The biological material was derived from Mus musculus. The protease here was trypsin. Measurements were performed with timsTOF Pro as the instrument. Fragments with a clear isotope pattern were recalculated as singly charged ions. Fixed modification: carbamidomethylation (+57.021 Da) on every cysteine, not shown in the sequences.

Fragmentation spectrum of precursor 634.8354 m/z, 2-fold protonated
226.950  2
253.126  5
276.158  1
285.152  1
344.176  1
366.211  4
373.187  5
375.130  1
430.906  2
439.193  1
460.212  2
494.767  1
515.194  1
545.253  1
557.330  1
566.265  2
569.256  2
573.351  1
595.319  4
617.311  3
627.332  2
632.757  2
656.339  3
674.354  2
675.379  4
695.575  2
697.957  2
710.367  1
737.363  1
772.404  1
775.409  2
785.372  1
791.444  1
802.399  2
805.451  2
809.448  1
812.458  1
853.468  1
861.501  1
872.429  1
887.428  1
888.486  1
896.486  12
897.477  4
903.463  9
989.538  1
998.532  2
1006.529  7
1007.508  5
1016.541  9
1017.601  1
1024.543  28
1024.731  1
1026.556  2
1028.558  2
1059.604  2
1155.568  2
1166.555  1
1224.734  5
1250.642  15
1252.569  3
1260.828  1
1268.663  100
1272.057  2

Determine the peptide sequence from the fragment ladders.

Since the precursor at m/z 634.8354 has charge 2+, its neutral mass is 1267.656 Da.

The y ions, taken from the C-terminus, build up from water plus a proton (19.018):
y2 253.126: +234.108 = possibly A + Y, or F + S, or H + P (order not shown)
y3 366.211: +113.085 = L/I
y5 595.319: +229.108 = possibly Q + T (order not shown)
y(n) 809.448: +214.129 = possibly L/I + T (order not shown)
y(n) 896.486: +87.038 = S
y(n) 1024.543: +128.057 = Q
y(n) 1155.568: +131.025 = M
Going from the last y ion to the whole peptide (MH+): 113.10 = L/I

For the b series, read from the N-terminus and start from a proton (1.007):
b(n) 373.187: +372.180 = unidentified residues
b(n) 674.354: +301.167 = unidentified residues
b(n) 802.399: +128.045 = Q
b(n) 903.463: +101.064 = T
b(n) 1016.541: +113.078 = L/I
Step from the last b ion to MH+ less water: 234.11 = possibly A + Y, or F + S, or H + P (order not shown)

What the steps support is LMQS[214.129 Da]QTL[234.108 Da]; they leave the rest open. L is written for L/I.

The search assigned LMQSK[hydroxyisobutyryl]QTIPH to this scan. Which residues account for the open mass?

- K[hydroxyisobutyryl]: calculated 214.132, observed 214.129
- PH: calculated 234.112, observed 234.108
Total: 1267.659 Da calculated, 1267.656 Da from the precursor.

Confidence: fairly high, 90%
Annotation: [(1268.663, "prec"), (1024.543, "y8"), (896.486, "y7"), (903.463, "b7"), (1016.541, "b8"), (1006.529, "y8-H2O"), (1007.508, "y8-NH3"), (373.187, "b3"), (253.126, "y2"), (595.319, "y5"), (366.211, "y3"), (656.339, "b5-H2O"), (802.399, "b6"), (674.354, "b5"), (998.532, "b8-H2O"), (1155.568, "y9"), (557.330, "internal K[hydroxyisobutyryl]QTI"), (785.372, "b6-NH3"), (809.448, "y6"), (791.444, "y6-H2O")]